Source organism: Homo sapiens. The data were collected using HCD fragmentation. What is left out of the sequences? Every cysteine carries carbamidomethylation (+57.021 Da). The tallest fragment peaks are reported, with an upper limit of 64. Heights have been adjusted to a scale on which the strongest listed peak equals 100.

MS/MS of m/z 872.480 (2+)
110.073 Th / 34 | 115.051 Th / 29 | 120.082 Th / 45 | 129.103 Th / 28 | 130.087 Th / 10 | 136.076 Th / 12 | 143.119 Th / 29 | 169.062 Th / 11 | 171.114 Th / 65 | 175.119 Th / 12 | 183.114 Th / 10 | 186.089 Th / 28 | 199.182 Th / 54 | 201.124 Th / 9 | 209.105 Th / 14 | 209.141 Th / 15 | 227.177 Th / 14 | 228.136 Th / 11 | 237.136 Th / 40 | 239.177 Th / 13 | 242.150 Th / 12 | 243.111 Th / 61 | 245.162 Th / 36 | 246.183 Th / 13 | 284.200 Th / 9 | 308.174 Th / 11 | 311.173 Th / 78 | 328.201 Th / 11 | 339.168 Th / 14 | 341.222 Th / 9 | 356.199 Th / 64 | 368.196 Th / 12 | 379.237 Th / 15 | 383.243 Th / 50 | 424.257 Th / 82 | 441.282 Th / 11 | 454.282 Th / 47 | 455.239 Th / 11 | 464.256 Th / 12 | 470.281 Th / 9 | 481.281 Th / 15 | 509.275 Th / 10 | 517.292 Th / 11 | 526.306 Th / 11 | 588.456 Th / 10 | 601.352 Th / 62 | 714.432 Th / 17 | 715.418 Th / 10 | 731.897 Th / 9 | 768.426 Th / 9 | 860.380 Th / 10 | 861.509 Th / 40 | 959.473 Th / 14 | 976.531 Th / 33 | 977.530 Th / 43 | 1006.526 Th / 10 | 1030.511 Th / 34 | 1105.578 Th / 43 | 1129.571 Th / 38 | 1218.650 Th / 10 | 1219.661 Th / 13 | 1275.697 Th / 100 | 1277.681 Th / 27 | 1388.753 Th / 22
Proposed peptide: LGGQIGLEDFIFAHVK (confidence 50%) or LGGQLGLEDFIFAHVK (confidence 50%)
Precursor neutral mass: 1742.945 Da
Peak assignments (first sequence):
110.073 Th / 34 "imm(H)" | 115.051 Th / 29 "int(GG)" | 120.082 Th / 45 "imm(F)" | 129.103 Th / 28 "y1-H2O" | 130.087 Th / 10 "y1-NH3" | 136.076 Th / 12 "?" | 143.119 Th / 29 "a2" | 169.062 Th / 11 "?" | 171.114 Th / 65 "b2" | 175.119 Th / 12 "?" | 183.114 Th / 10 "?" | 186.089 Th / 28 "int(GQ)" | 199.182 Th / 54 "?" | 201.124 Th / 9 "?" | 209.105 Th / 14 "int(AH)" | 209.141 Th / 15 "int(HV-CO)" | 227.177 Th / 14 "?" | 228.136 Th / 11 "b3" | 237.136 Th / 40 "int(HV)" | 239.177 Th / 13 "?" | 242.150 Th / 12 "int(QI)" | 243.111 Th / 61 "int(GGQ)" | 245.162 Th / 36 "?" | 246.183 Th / 13 "y2" | 284.200 Th / 9 "int(IGL)" | 308.174 Th / 11 "int(AHV)" | 311.173 Th / 78 "?" | 328.201 Th / 11 "a4" | 339.168 Th / 14 "b4-NH3" | 341.222 Th / 9 "?" | 356.199 Th / 64 "b4" | 368.196 Th / 12 "?" | 379.237 Th / 15 "?" | 383.243 Th / 50 "y3" | 424.257 Th / 82 "?" | 441.282 Th / 11 "?" | 454.282 Th / 47 "y4" | 455.239 Th / 11 "?" | 464.256 Th / 12 "?" | 470.281 Th / 9 "?" | 481.281 Th / 15 "?" | 509.275 Th / 10 "b6-NH3" | 517.292 Th / 11 "?" | 526.306 Th / 11 "b6" | 588.456 Th / 10 "?" | 601.352 Th / 62 "y5" | 714.432 Th / 17 "y6" | 715.418 Th / 10 "?" | 731.897 Th / 9 "?" | 768.426 Th / 9 "b8" | 860.380 Th / 10 "?" | 861.509 Th / 40 "y7" | 959.473 Th / 14 "?" | 976.531 Th / 33 "y8" | 977.530 Th / 43 "?" | 1006.526 Th / 10 "?" | 1030.511 Th / 34 "b10" | 1105.578 Th / 43 "y9" | 1129.571 Th / 38 "?" | 1218.650 Th / 10 "y10" | 1219.661 Th / 13 "y10 13C" | 1275.697 Th / 100 "y11" | 1277.681 Th / 27 "?" | 1388.753 Th / 22 "y12"